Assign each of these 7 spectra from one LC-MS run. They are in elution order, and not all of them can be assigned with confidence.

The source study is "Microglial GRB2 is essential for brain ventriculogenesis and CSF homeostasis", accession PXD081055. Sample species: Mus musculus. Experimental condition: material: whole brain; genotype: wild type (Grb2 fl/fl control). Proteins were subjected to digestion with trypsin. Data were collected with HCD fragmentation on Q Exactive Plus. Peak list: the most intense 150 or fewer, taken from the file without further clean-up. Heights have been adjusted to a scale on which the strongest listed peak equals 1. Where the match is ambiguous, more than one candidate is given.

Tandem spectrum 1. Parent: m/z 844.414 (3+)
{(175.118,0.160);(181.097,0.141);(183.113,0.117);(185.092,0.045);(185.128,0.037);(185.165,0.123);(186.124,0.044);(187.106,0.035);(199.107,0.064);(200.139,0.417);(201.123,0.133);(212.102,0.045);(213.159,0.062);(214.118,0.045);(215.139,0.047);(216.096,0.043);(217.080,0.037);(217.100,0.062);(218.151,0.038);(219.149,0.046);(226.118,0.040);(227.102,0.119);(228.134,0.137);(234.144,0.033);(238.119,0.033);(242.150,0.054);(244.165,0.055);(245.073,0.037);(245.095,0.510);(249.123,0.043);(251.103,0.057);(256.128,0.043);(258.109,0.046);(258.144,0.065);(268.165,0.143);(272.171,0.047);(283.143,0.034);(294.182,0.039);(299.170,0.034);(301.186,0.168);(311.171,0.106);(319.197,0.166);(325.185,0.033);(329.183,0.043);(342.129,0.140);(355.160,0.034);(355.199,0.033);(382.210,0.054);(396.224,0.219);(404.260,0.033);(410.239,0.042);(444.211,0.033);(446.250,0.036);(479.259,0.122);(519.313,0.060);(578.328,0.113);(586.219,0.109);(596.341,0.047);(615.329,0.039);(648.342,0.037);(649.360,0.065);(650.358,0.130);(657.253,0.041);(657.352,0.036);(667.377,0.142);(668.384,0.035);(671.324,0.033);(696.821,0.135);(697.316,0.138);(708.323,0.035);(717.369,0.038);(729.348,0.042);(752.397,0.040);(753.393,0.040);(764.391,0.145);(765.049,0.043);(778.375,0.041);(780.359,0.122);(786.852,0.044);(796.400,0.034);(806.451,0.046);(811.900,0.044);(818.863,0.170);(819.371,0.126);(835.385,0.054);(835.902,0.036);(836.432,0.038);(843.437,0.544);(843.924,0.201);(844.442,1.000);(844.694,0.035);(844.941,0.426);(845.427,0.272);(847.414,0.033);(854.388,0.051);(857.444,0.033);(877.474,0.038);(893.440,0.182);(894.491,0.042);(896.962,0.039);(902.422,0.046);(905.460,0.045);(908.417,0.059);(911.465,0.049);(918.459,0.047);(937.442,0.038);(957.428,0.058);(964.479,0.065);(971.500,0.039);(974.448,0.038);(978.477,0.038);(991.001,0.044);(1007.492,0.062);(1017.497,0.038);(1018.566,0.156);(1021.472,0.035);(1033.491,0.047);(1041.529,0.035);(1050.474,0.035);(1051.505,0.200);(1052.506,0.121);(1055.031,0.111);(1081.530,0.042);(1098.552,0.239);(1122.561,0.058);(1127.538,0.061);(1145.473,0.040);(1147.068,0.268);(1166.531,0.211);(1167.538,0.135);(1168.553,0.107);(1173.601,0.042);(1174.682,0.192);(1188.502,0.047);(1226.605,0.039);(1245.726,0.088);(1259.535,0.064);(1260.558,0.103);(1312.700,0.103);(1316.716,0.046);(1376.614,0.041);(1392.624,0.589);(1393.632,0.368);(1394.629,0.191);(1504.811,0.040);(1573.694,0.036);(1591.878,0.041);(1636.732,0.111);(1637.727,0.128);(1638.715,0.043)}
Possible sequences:
1. NLPAVQTVAPM(ox)PEDSAENMSITAK picked at isotope +1 - 0.95
2. NLPAVTQVAPM(ox)PEDSAENMSITAK picked at isotope +1 - 0.05
Bond coverage: 15 of 23; Observed mass: 2530.220 Da (M+1 peak); Residues the ladder does not order: N1-L2, V5-V8, P10-M11, P12-E13, S20-I21, A23-K24
Interpreted peaks (top candidate): {"200.14": "a2", "201.12": "y2-NH3", "218.15": "y2", "228.13": "b2", "268.17": "int PAV", "299.17": "int AVQ", "301.19": "y3-H2O", "311.17": "int VQT-H2O", "319.20": "y3", "325.19": "b3", "329.18": "int VQT", "342.13": "int PED", "396.22": "b4", "519.31": "y5", "586.22": "int PM(ox)PED", "596.34": "int PAVQTV", "650.36": "y6", "696.82": "y13++", "764.39": "y7", "806.45": "b8-NH3", "818.86": "y15++", "819.37": "y15++ iso1", "854.39": "y16++", "877.47": "b9-NH3", "893.44": "y8", "894.49": "b9", "964.48": "y9", "1033.49": "y10-H2O", "1051.51": "y10", "1052.51": "y10 iso1", "1166.53": "y11", "1167.54": "y11 iso1", "1392.62": "y13", "1393.63": "y13 iso1", "1394.63": "y13 iso2", "1636.73": "y15", "1637.73": "y15 iso1"}

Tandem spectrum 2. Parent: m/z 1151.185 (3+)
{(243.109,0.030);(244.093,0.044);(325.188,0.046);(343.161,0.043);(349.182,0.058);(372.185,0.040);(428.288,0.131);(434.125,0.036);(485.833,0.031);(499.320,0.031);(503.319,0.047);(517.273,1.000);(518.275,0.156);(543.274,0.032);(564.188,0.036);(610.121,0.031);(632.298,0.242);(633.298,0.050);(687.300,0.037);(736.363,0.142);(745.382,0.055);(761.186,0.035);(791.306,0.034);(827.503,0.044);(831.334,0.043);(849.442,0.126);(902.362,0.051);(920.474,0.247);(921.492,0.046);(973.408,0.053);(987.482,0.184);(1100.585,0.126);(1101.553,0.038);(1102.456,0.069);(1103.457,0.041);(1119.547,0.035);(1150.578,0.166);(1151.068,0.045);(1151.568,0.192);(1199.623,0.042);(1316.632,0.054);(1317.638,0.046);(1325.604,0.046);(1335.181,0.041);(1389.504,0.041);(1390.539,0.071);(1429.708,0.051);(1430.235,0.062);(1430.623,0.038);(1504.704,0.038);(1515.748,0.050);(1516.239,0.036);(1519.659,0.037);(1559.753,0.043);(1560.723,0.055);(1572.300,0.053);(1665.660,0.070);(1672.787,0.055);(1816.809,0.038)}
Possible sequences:
1. APSSDLDTDAEGDDFELLDQSELNQLDPASSR picked at isotope +1 - 0.90
Bond coverage: 15 of 31; Observed mass: 3450.533 Da (M+1 peak); Residues the ladder does not order: A1-S4, D5-D9, G12-D14, F15-E16, D19-Q20, S21-E22, N24-Q25, P28-A29, S30-R32
Interpreted peaks: {"243.11": "int NQ", "244.09": "int DQ", "343.16": "b4", "349.18": "y3", "517.27": "y5", "518.28": "y5 iso1", "632.30": "y6", "633.30": "y6 iso1", "745.38": "y7", "902.36": "b9", "973.41": "b10", "987.48": "y9", "1100.59": "y10", "1102.46": "b11", "1103.46": "b11 iso1", "1316.63": "y12", "1317.64": "y12 iso1", "1389.50": "b14", "1559.75": "y14", "1665.66": "b16", "1672.79": "y15"}

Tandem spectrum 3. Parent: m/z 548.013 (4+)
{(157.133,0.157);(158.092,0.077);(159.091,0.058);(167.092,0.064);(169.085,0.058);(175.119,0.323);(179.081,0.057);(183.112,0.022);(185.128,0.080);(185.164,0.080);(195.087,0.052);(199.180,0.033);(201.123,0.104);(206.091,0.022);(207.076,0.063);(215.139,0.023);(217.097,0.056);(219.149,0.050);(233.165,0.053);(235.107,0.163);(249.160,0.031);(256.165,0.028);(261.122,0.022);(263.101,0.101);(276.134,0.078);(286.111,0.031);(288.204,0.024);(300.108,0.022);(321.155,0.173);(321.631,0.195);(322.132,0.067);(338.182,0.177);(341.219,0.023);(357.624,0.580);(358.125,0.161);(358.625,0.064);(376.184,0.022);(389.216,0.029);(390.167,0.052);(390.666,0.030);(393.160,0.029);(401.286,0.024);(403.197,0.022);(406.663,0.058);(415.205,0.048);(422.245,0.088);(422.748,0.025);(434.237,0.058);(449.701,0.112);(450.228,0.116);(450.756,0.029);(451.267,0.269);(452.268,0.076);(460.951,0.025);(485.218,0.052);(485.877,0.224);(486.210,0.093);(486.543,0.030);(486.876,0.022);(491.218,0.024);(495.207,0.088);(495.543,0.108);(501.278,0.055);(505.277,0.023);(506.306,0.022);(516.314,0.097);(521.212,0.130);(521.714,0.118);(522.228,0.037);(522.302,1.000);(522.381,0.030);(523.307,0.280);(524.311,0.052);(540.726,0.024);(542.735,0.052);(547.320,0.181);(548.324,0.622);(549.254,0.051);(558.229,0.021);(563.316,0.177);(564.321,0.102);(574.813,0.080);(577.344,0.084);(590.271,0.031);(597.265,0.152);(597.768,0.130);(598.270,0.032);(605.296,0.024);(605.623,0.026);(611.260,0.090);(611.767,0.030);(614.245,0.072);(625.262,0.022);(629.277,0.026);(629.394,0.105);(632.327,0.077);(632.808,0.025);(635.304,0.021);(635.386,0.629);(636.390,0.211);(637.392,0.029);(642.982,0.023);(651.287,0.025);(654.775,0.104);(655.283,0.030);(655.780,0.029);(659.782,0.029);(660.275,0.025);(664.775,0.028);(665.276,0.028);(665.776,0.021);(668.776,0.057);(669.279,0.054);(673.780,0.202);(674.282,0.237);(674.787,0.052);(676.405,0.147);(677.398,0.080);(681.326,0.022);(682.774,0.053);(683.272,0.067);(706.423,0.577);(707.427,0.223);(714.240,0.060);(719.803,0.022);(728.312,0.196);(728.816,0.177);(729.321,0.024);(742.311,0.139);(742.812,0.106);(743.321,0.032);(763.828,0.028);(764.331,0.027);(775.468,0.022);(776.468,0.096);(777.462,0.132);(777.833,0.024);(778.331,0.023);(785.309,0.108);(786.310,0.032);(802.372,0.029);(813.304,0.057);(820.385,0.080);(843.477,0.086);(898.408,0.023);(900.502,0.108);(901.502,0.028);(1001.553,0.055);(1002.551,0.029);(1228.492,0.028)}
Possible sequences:
1. FDLGQDVIDFTGHALALYR, carrying a calcium ion in place of two protons (+37.947 Da) at an undetermined site - 0.90
Observed mass: 2188.023 Da
Interpreted peaks: {"157.13": "int AL-CO", "158.09": "y1-NH3", "167.09": "int GH-CO", "175.12": "y1", "185.13": "int AL", "195.09": "int GH", "235.11": "a2", "256.17": "int ALA", "263.10": "b2", "321.16": "y2-NH3", "338.18": "y2", "376.18": "b3", "422.25": "y7++", "422.75": "y7++ iso1", "434.24": "y3-NH3", "450.76": "y8++", "451.27": "y3", "452.27": "y3 iso1", "501.28": "y9++", "505.28": "y4-NH3", "522.30": "y4", "523.31": "y4 iso1", "524.31": "y4 iso2", "574.81": "y10++", "632.33": "y11++", "635.39": "y5", "636.39": "y5 iso1", "637.39": "y5 iso2", "642.98": "y17+++", "681.33": "y18+++", "706.42": "y6", "707.43": "y6 iso1", "714.24": "b6", "742.31": "b13++", "742.81": "b13++ iso1", "743.32": "b13++ iso2", "777.83": "b14++", "778.33": "b14++ iso1", "785.31": "a7", "786.31": "a7 iso1", "813.30": "b7", "843.48": "y7", "900.50": "y8", "901.50": "y8 iso1", "1001.55": "y9", "1002.55": "y9 iso1"}

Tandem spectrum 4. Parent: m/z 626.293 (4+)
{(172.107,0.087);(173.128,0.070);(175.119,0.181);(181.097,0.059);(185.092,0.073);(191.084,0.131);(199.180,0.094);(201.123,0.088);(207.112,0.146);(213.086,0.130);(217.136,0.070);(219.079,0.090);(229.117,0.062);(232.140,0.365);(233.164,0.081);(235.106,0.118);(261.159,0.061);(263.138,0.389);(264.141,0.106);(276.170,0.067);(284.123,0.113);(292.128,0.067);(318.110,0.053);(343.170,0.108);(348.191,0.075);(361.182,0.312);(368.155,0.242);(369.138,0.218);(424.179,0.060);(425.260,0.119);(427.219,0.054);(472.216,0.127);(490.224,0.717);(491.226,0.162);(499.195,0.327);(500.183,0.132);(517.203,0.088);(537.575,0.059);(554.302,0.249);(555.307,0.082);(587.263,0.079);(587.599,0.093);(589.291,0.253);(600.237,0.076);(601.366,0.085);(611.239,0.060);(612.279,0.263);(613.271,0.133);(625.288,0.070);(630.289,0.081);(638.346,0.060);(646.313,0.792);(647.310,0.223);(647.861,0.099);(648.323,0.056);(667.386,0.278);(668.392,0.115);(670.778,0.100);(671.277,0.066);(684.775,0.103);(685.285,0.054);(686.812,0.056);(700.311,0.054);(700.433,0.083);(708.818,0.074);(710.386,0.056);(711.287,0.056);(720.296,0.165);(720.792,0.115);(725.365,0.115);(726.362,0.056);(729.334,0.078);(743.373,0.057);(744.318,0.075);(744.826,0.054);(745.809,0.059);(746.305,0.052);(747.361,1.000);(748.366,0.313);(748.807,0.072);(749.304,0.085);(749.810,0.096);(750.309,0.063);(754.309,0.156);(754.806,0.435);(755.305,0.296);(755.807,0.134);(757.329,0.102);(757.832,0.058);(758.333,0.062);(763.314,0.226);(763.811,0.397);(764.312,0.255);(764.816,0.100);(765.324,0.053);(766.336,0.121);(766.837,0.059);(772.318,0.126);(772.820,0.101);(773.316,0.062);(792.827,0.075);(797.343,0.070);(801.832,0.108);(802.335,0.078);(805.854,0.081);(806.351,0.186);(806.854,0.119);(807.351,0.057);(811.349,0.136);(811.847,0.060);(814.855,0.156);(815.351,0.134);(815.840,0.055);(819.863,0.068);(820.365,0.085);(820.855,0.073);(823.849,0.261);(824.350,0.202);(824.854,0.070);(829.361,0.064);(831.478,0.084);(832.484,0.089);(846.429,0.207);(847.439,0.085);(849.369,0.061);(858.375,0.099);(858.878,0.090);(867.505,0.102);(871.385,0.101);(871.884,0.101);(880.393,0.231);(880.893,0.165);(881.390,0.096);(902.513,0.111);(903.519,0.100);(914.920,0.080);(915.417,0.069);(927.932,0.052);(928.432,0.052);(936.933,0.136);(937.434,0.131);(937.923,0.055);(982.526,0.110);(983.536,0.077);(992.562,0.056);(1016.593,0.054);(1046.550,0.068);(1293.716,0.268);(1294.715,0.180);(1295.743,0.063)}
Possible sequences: not identified
Observed mass: 2501.143 Da

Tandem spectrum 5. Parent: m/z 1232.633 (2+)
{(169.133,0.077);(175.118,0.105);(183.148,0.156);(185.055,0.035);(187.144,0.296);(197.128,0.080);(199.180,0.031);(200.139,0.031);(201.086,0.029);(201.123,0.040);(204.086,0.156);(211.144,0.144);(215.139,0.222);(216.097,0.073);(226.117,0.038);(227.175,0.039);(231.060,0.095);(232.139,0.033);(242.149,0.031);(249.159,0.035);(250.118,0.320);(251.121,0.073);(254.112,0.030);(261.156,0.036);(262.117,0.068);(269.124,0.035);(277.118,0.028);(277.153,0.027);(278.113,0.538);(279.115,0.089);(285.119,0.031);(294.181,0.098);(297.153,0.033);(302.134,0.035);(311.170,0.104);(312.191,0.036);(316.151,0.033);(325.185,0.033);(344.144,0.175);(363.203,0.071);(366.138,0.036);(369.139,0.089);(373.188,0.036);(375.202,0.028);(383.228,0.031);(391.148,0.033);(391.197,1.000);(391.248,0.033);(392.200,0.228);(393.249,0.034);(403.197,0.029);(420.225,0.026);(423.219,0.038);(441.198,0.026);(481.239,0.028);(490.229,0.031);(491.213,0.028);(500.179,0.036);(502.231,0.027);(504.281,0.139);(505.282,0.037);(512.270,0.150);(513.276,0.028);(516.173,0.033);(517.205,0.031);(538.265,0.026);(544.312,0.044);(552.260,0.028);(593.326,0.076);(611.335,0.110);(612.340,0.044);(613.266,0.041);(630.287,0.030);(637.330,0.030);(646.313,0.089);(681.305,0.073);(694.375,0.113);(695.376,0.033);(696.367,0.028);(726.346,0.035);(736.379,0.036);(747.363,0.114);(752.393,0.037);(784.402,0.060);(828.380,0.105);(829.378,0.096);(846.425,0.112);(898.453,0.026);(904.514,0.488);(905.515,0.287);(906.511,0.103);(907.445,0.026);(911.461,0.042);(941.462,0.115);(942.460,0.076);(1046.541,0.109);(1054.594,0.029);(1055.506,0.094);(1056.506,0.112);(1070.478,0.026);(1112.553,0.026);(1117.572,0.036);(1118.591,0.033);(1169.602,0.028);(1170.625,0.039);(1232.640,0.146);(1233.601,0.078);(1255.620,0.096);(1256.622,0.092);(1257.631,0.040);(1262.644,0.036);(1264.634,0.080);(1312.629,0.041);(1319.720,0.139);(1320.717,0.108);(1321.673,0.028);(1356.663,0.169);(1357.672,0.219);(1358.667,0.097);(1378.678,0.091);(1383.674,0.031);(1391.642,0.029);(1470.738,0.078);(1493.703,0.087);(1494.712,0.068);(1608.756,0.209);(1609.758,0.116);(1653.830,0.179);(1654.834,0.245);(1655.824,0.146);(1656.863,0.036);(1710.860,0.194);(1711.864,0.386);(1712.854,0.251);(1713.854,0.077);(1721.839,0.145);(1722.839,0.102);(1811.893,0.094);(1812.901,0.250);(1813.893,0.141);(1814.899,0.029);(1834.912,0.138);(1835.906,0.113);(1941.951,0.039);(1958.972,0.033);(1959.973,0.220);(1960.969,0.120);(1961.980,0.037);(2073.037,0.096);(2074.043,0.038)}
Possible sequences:
1. NYIIFTGPSITSLNLFEEFEK picked at isotope +2 - 0.98
Bond coverage: 14 of 20; Observed mass: 2463.251 Da (M+2 peak); Residues the ladder does not order: N1-Y2, P8-I10, S12-L13, F19-K21
Interpreted peaks: {"250.12": "a2", "251.12": "a2 iso1", "278.11": "b2", "279.12": "b2 iso1", "363.20": "a3", "373.19": "b3-H2O", "375.20": "int NLF", "391.20": "b3", "392.20": "b3 iso1", "403.20": "int FTGP", "423.22": "y3", "504.28": "b4", "505.28": "b4 iso1", "552.26": "y4", "681.31": "y5", "752.39": "b6", "828.38": "y6", "829.38": "y6 iso1", "941.46": "y7", "942.46": "y7 iso1", "1055.51": "y8", "1056.51": "y8 iso1", "1255.62": "y10", "1256.62": "y10 iso1", "1257.63": "y10 iso2", "1356.66": "y11", "1357.67": "y11 iso1", "1358.67": "y11 iso2", "1653.83": "y14", "1654.83": "y14 iso1", "1655.82": "y14 iso2", "1710.86": "y15", "1711.86": "y15 iso1", "1712.85": "y15 iso2", "1713.85": "y15 iso3", "1811.89": "y16", "1812.90": "y16 iso1", "1813.89": "y16 iso2", "1814.90": "y16 iso3", "1941.95": "y17-NH3", "1958.97": "y17", "1959.97": "y17 iso1", "1960.97": "y17 iso2", "1961.98": "y17 iso3"}

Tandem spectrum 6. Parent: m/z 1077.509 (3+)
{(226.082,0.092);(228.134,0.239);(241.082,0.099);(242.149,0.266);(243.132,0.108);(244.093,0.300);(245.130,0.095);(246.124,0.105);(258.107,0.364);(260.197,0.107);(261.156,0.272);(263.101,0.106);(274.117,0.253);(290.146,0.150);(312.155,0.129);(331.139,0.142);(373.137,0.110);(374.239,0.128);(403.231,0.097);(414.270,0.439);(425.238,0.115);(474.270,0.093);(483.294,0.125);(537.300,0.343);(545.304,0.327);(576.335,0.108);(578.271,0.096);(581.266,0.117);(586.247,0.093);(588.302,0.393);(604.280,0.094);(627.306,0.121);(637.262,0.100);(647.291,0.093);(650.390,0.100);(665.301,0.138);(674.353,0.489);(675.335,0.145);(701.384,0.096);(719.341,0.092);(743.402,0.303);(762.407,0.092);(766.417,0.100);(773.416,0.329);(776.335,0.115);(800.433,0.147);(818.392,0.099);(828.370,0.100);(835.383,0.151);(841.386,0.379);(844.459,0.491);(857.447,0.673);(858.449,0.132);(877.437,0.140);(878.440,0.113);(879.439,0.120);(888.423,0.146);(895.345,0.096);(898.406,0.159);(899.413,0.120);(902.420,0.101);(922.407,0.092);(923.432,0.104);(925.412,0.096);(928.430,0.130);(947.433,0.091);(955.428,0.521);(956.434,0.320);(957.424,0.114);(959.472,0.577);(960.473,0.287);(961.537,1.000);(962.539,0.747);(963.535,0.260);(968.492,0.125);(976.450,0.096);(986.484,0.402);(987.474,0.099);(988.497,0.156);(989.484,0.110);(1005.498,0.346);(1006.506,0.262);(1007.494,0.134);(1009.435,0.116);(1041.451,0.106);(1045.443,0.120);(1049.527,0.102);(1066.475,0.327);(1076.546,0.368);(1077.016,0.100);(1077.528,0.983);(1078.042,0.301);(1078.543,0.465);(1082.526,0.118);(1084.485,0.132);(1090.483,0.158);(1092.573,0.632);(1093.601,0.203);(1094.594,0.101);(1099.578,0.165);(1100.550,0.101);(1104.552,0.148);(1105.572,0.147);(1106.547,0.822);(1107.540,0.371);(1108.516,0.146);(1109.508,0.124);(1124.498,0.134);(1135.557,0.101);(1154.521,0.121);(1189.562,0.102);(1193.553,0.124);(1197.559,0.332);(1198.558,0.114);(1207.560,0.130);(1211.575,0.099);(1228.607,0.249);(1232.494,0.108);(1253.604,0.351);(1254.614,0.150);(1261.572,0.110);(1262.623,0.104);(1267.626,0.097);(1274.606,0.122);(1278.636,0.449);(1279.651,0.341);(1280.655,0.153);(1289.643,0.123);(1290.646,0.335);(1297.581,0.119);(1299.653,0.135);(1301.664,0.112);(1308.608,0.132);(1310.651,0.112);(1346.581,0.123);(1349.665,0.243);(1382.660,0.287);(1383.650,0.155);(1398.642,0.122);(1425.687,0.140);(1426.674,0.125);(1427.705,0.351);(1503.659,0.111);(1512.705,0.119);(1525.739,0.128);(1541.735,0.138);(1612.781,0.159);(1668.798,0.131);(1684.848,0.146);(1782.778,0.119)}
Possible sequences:
1. YTDPHNTQSPFGSALADFWMPVDLYIGGK picked at isotope +3 - 0.40
2. YTDPHN(deam)TQSPFGSALADFWMPVDLYIGGK picked at isotope +2 - 0.30
3. YTDPHNTQ(deam)SPFGSALADFWMPVDLYIGGK picked at isotope +2 - 0.15
Observed mass: 3229.505 Da (M+3 peak)
Interpreted peaks (top candidate): {"261.16": "y3", "374.24": "y4", "537.30": "y5", "650.39": "y6", "835.38": "b16-H2O++", "957.42": "b8", "961.54": "y9", "962.54": "y9 iso1", "963.54": "y9 iso2", "1092.57": "y10", "1278.64": "y11", "1503.66": "b14", "1512.71": "b27++"}

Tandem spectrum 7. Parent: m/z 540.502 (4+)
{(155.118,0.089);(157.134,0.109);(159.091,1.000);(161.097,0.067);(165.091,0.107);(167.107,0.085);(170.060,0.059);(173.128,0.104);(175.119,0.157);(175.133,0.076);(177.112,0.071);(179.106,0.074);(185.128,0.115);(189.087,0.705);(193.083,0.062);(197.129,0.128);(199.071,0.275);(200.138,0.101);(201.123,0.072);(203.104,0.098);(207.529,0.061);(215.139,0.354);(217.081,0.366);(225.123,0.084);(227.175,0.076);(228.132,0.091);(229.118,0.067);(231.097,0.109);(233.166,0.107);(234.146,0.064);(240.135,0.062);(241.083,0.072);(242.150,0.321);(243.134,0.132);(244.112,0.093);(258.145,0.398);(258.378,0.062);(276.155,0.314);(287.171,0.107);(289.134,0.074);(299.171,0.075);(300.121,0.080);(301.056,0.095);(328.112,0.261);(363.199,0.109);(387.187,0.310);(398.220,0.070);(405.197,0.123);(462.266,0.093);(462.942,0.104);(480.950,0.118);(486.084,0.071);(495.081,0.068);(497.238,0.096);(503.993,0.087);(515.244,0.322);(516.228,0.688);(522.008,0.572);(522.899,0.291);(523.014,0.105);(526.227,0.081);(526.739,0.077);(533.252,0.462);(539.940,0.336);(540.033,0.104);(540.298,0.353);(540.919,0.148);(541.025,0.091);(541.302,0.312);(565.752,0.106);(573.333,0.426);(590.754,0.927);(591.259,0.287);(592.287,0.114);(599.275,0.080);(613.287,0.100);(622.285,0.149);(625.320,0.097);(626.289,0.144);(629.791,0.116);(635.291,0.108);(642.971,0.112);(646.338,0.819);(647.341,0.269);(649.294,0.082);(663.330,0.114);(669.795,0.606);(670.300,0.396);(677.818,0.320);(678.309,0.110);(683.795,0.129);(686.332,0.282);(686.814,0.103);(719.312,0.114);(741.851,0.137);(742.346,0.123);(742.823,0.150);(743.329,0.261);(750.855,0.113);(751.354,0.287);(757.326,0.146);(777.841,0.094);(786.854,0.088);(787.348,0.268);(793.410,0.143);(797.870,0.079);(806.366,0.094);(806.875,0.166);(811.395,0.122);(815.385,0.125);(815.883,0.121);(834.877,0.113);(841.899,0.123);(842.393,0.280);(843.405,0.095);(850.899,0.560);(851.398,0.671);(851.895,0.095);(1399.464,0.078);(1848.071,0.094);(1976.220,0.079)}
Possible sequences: unidentified
Observed mass: 2157.979 Da